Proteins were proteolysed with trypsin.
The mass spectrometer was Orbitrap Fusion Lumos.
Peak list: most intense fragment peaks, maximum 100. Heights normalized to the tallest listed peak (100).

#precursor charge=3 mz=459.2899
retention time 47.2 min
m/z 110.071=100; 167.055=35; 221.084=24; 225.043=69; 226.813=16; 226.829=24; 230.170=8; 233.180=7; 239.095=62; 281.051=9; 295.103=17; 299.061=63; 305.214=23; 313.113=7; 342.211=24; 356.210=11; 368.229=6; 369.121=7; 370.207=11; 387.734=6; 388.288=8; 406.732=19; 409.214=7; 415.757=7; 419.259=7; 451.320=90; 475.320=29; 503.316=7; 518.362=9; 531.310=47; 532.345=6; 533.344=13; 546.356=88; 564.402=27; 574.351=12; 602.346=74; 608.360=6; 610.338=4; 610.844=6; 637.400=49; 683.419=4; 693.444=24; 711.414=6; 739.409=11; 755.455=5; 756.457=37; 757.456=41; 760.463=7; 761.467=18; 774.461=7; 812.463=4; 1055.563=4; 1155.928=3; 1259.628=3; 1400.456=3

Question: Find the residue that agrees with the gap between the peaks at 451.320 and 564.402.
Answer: The distance between the peaks is 113.082, which fits the residue mass of leucine or isoleucine (L/I), 113.084.

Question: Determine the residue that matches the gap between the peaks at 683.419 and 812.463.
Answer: For a gap of 129.044, the match is glutamate (E), with residue mass 129.043.

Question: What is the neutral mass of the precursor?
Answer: 1374.848 Da; that is (m/z − 1.00728) times 3.

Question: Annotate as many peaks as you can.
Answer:
- 110.071: imm H
- 305.214: whole tag
- 342.211: b4++
- 406.732: b5++
- 415.757: y4++
- 451.320: y1
- 475.320: b2
- 518.362: a3
- 546.356: b3
- 564.402: y2
- 683.419: b4
- 693.444: y3
- 812.463: b5

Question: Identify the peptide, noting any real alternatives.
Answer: (tmtpro)-GLAHEIK(tmtpro) (prob. 95%)

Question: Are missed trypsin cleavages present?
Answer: The peptide contains none.

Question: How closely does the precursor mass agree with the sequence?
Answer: The mass error is -0.1 ppm, as the calculated m/z is 459.2900.